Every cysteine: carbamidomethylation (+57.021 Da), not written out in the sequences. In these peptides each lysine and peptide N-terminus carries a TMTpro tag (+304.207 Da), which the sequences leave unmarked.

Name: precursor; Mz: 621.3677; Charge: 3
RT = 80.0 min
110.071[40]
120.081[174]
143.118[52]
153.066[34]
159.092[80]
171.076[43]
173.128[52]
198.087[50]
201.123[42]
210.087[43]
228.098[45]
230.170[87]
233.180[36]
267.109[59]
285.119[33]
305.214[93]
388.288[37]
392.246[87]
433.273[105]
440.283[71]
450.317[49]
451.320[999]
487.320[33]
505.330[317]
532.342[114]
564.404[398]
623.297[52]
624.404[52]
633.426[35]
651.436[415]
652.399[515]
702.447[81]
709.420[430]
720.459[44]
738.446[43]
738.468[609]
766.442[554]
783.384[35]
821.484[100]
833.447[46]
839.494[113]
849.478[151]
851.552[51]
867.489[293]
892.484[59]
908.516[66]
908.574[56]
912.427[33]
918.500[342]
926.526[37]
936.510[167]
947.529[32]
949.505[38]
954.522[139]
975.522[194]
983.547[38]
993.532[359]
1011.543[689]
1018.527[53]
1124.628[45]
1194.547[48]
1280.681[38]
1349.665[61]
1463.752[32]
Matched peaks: immonium F = 120.08, internal-LS-28 = 173.13, internal-LS = 201.12, tag ion = 305.21, b1 = 392.25, y1 = 451.32, b2-18 = 487.32, b2 = 505.33, y2 = 564.40, a3 = 624.40, y3-18 = 633.43, y3 = 651.44, b3 = 652.40, b4 = 709.42, y4-18 = 720.46, a5 = 738.45, y4 = 738.47, b5 = 766.44, a6 = 839.49, b6-18 = 849.48, y5 = 851.55, b6 = 867.49, y6 = 908.57, a7 = 926.53, b7-18 = 936.51, b7 = 954.52, a8 = 983.55, b8-18 = 993.53, b8 = 1011.54, b9 = 1124.63, b11-18 = 1280.68
Ranking:
  SLFGGTSGLSSLK, 99%
Mods: only the fixed ones
Molecular formula: C71[13C]14H142N16[15N]4O25
Monoisotopic mass: 1861.0806 Da
Intensity explained: 76%
Bond coverage: 12 of 12
Protein: HECT domain E3 ubiquitin protein ligase 4 (Hectd4, A0A8I5ZZM0)
Organism: Rattus norvegicus
Neutral mass: 1861.081 Da

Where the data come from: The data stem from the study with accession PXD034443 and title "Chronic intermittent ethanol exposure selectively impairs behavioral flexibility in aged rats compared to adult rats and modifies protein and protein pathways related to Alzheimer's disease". The sample comes from Rattus norvegicus. Sample conditions: material: hippocampus; time: young adult (8 weeks old at start); tmt mix: ethanol gavage and water gavage rats; fraction: 21. Enzymatic digestion was performed using trypsin. Data were collected on Q Exactive HF.